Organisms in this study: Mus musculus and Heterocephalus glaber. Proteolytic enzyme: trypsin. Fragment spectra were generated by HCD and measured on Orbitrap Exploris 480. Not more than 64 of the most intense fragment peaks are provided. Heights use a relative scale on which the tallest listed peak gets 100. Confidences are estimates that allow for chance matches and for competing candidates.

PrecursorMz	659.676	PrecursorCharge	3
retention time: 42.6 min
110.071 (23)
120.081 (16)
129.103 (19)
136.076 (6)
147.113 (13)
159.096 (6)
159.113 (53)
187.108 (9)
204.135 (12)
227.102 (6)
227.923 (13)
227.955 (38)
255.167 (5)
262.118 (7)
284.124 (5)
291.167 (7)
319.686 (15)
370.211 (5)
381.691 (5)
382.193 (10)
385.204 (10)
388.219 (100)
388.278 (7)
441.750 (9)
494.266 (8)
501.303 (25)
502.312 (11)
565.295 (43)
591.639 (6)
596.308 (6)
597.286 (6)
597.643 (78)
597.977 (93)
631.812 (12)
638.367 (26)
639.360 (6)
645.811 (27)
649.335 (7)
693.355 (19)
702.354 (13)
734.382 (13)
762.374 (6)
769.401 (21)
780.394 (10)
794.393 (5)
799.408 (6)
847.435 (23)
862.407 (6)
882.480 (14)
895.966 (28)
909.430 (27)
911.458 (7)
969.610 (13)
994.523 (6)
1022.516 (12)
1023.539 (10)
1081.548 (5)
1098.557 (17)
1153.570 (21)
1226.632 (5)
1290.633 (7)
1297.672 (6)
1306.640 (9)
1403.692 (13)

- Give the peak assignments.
  110.071 [H immonium]; 129.103 [y1-18]; 147.113 [y1]; 159.113 [a2]; 187.108 [b2]; 204.135 [y2]; 227.102 [int PE]; 284.124 [int PEG]; 291.167 [y3]; 319.686 [y6^2]; 370.211 [y4-18]; 382.193 [int LMH]; 385.204 [y7^2]; 388.219 [y4]; 441.750 [y8^2]; 494.266 [int PPEGL]; 501.303 [y5]; 565.295 [y16^3]; 596.308 [int PEGLAQ]; 597.643 [y17^3]; 597.977 [y17^3 13C]; 638.367 [y6]; 649.335 [y12^2]; 734.382 [y14^2]; 769.401 [y7]; 847.435 [y16^2]; 882.480 [y8]; 895.966 [y17^2]; 1081.548 [y10-17]; 1098.557 [y10]; 1226.632 [y11]; 1297.672 [y12]

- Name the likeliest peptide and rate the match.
  #1 SVPPEGLAQSELMHLPSGK: 99%